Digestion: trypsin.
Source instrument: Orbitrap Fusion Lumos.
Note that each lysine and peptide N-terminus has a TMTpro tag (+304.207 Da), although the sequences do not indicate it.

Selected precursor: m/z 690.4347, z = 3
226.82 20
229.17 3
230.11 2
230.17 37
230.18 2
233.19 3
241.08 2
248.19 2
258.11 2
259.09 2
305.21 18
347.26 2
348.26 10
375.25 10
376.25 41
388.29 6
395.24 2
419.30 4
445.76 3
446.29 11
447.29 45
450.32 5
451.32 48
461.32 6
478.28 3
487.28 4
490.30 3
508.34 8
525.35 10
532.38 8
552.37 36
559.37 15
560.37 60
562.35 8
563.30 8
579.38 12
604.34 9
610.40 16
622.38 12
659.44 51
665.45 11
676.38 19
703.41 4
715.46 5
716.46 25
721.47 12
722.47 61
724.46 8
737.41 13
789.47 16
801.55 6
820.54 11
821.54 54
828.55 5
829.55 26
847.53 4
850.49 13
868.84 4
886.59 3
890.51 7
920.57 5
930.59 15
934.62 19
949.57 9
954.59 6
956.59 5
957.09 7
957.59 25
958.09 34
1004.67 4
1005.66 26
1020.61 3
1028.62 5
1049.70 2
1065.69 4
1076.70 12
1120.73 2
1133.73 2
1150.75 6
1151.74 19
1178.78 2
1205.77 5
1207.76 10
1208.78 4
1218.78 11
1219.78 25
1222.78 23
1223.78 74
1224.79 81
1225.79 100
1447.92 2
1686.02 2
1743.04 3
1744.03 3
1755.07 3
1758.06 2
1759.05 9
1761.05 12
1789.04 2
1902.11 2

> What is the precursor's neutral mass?
2068.282 Da, obtained as 3 × (m/z − 1.00728).

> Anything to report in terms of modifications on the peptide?
No, nothing to report.

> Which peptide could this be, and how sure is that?
AKLQAVLDNGK (confidence 99%)

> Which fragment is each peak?
305.21 (tag ion); 348.26 (a1); 376.25 (b1); 451.32 (y1); 461.32 (b3²⁺); 508.34 (y2); 525.35 (b4²⁺); 610.40 (b6²⁺); 622.38 (y3); 715.46 (b8-H2O²⁺); 724.46 (b8²⁺); 737.41 (y4); 847.53 (y10²⁺); 850.49 (y5); 949.57 (y6); 1020.61 (y7); 1049.70 (b4); 1120.73 (b5); 1447.92 (b8)

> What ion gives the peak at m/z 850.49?
At m/z 850.49: y5, corresponding to the last 5 residues (LDNGK), charge 1+.

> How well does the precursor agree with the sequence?
m/z (calc) = 690.4348; error = -0.2 ppm.